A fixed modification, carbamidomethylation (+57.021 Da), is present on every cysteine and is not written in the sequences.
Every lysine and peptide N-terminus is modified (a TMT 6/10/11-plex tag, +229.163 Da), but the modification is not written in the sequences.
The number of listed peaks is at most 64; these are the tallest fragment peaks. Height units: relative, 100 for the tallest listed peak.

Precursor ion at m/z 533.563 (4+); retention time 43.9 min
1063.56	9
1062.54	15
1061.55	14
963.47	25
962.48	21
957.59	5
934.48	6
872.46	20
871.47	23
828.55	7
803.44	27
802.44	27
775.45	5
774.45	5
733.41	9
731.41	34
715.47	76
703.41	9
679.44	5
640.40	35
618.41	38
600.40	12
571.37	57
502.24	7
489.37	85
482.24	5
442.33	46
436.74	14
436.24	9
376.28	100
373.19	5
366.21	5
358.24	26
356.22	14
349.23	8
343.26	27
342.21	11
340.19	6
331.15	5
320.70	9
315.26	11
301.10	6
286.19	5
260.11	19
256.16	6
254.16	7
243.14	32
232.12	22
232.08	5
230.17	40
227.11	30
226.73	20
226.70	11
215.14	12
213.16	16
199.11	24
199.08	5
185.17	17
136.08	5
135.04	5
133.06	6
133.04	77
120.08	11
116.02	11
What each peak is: [(376.28, "y1"), (489.37, "y2"), (133.04, "imm. C(cam)"), (715.47, "y4"), (571.37, "b3"), (442.33, "b2"), (230.17, "whole tag"), (618.41, "y3"), (731.41, "b4"), (243.14, "int(IE)"), (227.11, "int(PE)"), (343.26, "b1"), (803.44, "b5 M+1"), (802.44, "b5"), (358.24, "y4^2"), (963.47, "b6 M+1"), (199.11, "int(PE-CO)"), (232.12, "int(CV-CO)"), (962.48, "b6"), (260.11, "int(CV)"), (185.17, "int(VI-CO)"), (213.16, "int(VI)"), (1062.54, "b7 M+1"), (1061.55, "b7"), (356.22, "int(IEL)"), (600.40, "y3-H2O"), (215.14, "int(IE-CO)"), (342.21, "int(VIE)"), (315.26, "a1"), (703.41, "a4"), (1063.56, "b7 M+2"), (349.23, "y4-H2O^2"), (828.55, "y5"), (502.24, "int(CVIE)"), (340.19, "int(ELP)"), (934.48, "a6"), (331.15, "int(ACV)"), (957.59, "y6"), (373.19, "int(CVI)"), (774.45, "a5")]
Suggested sequence: IVECACVIELPELK (high, 99%)
Modified residues: only the fixed ones; Elemental formula: C89[13C]8H165N19[15N]2O27S2; Calculated mass: 2130.1834 Da; Explained intensity: 81%; Cleavages seen: 13 of 13; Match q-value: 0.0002; Precursor neutral mass: 2130.223 Da; Order not fixed by the main ion series: none

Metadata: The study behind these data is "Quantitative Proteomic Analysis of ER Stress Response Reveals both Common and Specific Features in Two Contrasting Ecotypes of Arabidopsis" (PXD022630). The sample material stems from Arabidopsis thaliana. Sample conditions: material: whole seedlings. Cleaved with trypsin. The measurements used Q Exactive as the mass spectrometer and HCD for fragmentation.